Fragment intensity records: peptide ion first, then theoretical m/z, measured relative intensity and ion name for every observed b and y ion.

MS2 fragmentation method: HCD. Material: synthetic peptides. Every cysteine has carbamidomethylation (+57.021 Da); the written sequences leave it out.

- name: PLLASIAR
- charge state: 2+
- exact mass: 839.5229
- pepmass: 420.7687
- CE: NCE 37
m/z | I(rel) | label
175.119 | 0.30 | y1
211.144 | 0.47 | b2
246.156 | 0.05 | y2
324.228 | 0.04 | b3
359.240 | 0.04 | y3
395.265 | 0.01 | b4
446.272 | 0.19 | y4
517.309 | 0.58 | y5
630.393 | 1.00 | y6
743.477 | 0.45 | y7

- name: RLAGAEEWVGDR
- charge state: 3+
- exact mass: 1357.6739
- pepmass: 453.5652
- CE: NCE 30
m/z | I(rel) | label
175.119 | 0.33 | y1
223.622 | 0.04 | y4^2
270.192 | 0.02 | b2
290.146 | 0.05 | y2
316.661 | 0.01 | y5^2
341.230 | 0.03 | b3
347.167 | 1.00 | y3
398.251 | 0.16 | b4
446.236 | 0.72 | y4
457.230 | 0.03 | b8^2
469.288 | 0.40 | b5
598.331 | 0.53 | b6
632.315 | 0.43 | y5
727.373 | 0.87 | b7
761.358 | 0.13 | y6
913.453 | 0.21 | b8

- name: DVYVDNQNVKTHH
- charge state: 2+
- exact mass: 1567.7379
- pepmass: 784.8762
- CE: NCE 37
m/z | I(rel) | label
156.077 | 1.00 | y1
215.103 | 0.71 | b2
293.136 | 0.22 | y2
378.166 | 0.60 | b3
394.183 | 0.22 | y3
477.234 | 0.03 | b4
489.249 | 0.03 | y8^2
522.278 | 0.32 | y4
546.763 | 0.09 | y9^2
596.297 | 0.04 | y10^2
621.347 | 0.11 | y5
677.829 | 0.03 | y11^2
735.390 | 0.14 | y6
834.363 | 0.03 | b7
863.448 | 0.05 | y7
977.491 | 0.15 | y8
1047.474 | 0.02 | b9
1092.518 | 0.21 | y9
1191.587 | 0.10 | y10

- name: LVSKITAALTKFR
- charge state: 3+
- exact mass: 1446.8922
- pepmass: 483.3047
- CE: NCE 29
m/z | I(rel) | label
175.119 | 0.10 | y1
213.160 | 0.24 | b2
225.645 | 0.01 | y3^2
276.169 | 0.09 | y4^2
300.192 | 0.02 | b3
321.713 | 0.01 | b6^2
322.187 | 0.09 | y2
332.711 | 0.08 | y5^2
368.229 | 0.06 | y6^2
392.750 | 0.02 | b8^2
403.748 | 0.04 | y7^2
428.287 | 0.03 | b4
449.292 | 0.01 | b9^2
450.282 | 0.13 | y3
454.272 | 0.12 | y8^2
499.816 | 0.01 | b10^2
510.814 | 0.24 | y9^2
541.371 | 0.01 | b5
551.330 | 0.32 | y4
574.861 | 0.13 | y10^2
618.377 | 1.00 | y11^2
642.419 | 0.01 | b6
664.414 | 0.11 | y5
667.911 | 0.18 | y12^2
713.456 | 0.03 | b7
735.451 | 0.08 | y6
784.493 | 0.10 | b8
806.488 | 0.07 | y7
897.577 | 0.02 | b9
907.536 | 0.15 | y8
998.624 | 0.01 | b10
1020.620 | 0.07 | y9

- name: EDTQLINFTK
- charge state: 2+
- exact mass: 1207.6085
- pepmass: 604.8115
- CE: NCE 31
m/z | I(rel) | label
147.113 | 0.15 | y1
245.077 | 0.25 | b2
248.160 | 0.35 | y2
311.682 | 0.01 | y5^2
346.124 | 0.06 | b3
395.229 | 0.29 | y3
432.253 | 0.02 | y7^2
474.183 | 0.05 | b4
482.777 | 0.03 | y8^2
509.272 | 0.90 | y4
587.267 | 0.08 | b5
622.356 | 1.00 | y5
700.351 | 0.02 | b6
735.440 | 0.95 | y6
863.499 | 0.20 | y7
961.463 | 0.01 | b8
964.546 | 0.20 | y8
1079.573 | 0.04 | y9